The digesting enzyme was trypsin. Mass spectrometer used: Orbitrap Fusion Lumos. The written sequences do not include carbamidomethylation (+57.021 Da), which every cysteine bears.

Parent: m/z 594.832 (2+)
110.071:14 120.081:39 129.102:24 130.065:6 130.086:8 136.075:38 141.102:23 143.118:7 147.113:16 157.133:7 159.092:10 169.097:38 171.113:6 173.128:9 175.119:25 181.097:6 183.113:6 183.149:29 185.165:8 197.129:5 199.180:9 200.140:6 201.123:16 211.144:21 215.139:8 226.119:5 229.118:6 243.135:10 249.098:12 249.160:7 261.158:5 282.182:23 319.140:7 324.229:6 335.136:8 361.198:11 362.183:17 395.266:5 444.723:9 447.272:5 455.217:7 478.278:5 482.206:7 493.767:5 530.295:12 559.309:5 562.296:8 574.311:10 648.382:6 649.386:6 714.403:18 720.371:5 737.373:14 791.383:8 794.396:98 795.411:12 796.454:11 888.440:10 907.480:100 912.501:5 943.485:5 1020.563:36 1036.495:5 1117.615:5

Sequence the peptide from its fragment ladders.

A neutral mass of 1187.649 Da follows from the precursor at m/z 594.832 with charge 2+.

From a start of water plus a proton (19.018), the y ions read from the C-terminal end:
y1 175.119: +156.101 = R
y ion 574.311: +399.192 = residues not identified by this step
y ion 737.373: +163.062 = Y
y ion 794.396: +57.023 = G
y ion 907.480: +113.084 = L/I
y ion 1020.563: +113.083 = L/I
y ion 1117.615: +97.052 = P
MH+ exceeds the last y ion by 71.04, corresponding to A

Beginning at a proton (1.007), read the b ions from the N-terminus:
b2 169.097: +168.090 = perhaps A + P (order unknown)
b3 282.182: +113.085 = L/I
b4 395.266: +113.084 = L/I

That gives APLLGY[399.192]R; these steps do not settle the rest. I and L are not distinguished.

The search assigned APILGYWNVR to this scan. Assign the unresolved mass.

- WNV: calculated 399.191, observed 399.192
The peptide's calculated mass is 1187.645 Da.

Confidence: 99%
Annotation:
907.480 → y7
794.396 → y6
169.097 → b2
136.075 → Imm-Y
1020.563 → y8
183.149 → PI-CO internal
175.119 → y1
141.102 → a2
282.182 → b3
211.144 → PI internal
737.373 → y5
574.311 → y4
159.092 → Imm-W
143.118 → LG-CO internal
324.229 → PIL internal
171.113 → LG internal
559.309 → y9++
1117.615 → y9
395.266 → b4